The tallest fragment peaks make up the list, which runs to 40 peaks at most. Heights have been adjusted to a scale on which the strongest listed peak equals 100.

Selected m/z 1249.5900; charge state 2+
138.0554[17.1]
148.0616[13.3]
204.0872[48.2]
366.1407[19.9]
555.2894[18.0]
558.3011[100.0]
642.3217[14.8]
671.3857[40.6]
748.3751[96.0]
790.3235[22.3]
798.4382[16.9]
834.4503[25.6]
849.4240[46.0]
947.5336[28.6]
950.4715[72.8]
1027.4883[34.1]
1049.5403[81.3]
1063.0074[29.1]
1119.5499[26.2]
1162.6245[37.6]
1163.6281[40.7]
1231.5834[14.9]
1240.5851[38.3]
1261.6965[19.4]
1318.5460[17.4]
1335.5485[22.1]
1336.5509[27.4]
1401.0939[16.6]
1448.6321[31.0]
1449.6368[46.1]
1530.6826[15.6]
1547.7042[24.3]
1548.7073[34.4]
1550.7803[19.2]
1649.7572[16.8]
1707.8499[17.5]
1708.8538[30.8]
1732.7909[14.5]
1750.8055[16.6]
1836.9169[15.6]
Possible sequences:
* EMLAGC(+57.02)GAGTC(+57.02)Q(+0.98)VIVTTPMEMLK (prob. 0.98)
Molecular formula: C103H176N26O35S5; Intensity explained: 61%; Precursor neutral mass: 2497.165 Da
Fragment ions: [(748.3751, "y6"), (849.4240, "y7"), (950.4715, "y8"), (1049.5403, "y9"), (1162.6245, "y10"), (1261.6965, "y11"), (1550.7803, "y13"), (1708.8538, "y15"), (1836.9169, "y17"), (1027.4883, "y19 2+"), (1063.0074, "y20 2+"), (1119.5499, "y21 2+"), (1336.5509, "b13"), (1449.6368, "b14"), (1548.7073, "b15"), (1649.7572, "b16"), (1750.8055, "b17"), (1318.5460, "b13-H2O"), (1530.6826, "b15-H2O"), (1732.7909, "b17-H2O"), (1240.5851, "p-H2O 2+"), (1163.6281, "y10 13C")]

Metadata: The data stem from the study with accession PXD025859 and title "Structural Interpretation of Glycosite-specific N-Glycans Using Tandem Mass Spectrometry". Recorded for this sample: organism: Mus musculus; material: brain; treatment: untreated; extract: MAX glycopeptide enrichment. Protease used: trypsin. Instrument: Orbitrap Fusion Lumos, HCD.